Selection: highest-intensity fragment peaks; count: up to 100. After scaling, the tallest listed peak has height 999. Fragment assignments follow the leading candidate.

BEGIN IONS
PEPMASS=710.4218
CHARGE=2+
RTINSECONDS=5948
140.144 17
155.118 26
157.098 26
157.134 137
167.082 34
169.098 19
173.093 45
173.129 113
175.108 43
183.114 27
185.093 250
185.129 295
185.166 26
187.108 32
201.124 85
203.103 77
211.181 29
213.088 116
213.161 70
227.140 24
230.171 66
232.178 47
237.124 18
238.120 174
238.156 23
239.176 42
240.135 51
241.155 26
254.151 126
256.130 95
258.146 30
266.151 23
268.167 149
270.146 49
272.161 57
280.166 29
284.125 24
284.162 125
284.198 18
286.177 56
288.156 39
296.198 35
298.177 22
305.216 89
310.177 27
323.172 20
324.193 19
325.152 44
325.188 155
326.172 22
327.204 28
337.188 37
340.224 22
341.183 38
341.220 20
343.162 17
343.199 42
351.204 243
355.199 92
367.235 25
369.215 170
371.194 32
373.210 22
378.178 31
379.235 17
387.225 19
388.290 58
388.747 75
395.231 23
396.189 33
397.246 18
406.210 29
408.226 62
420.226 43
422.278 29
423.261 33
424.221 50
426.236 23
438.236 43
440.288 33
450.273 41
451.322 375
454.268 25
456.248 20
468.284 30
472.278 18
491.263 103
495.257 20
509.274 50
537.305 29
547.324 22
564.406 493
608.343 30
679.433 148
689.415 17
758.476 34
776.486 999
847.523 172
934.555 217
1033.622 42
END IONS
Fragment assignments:
  451.322 y1
  564.406 y2
  679.433 y3
  776.486 y4
  847.523 y5
  934.555 y6
  1033.622 y7
  185.129 b2
  286.177 b3
  387.225 b4
  758.476 y4-18
  268.167 b3-18
  369.215 b4-18
  468.284 b5-18
  157.134 a2
  169.098 int. AP
  173.093 int. AT
  173.129 int. TV-28
  175.108 int. TT-28
  183.114 int. TV-18
  185.093 int. PD-28
  187.108 int. VS
  201.124 int. TV
  203.103 int. TT
  213.088 int. PD
  238.120 int. SAP-18
  240.135 int. VSA-18
  256.130 int. SAP
  258.146 int. VSA
  270.146 int. TVS-18
  284.125 int. APD
  288.156 int. TVS
  326.172 int. PDL
  355.199 int. VSAP
  373.210 int. ATTV
  305.216 cleaved tag
Call: LATTVSAPDLK[TMTpro]
Confidence: high
Alternative assignments: none in contention
Modified residues: a TMTpro tag on K11 | Source protein: Microtubule-associated protein 4 (Map4, P27546) | Protein positions: 896-906 | Organism: Mus musculus | Measured neutral mass: 1418.829 Da

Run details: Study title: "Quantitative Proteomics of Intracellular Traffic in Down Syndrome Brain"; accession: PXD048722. Source organism: Mus musculus. Experimental condition: strain: Ts65Dn x B6C3F1 offspring; material: cerebral cortex synaptic fraction; extract: Triton-insoluble synaptic fraction. The proteins underwent trypsin digestion. The instrument used was Orbitrap Fusion.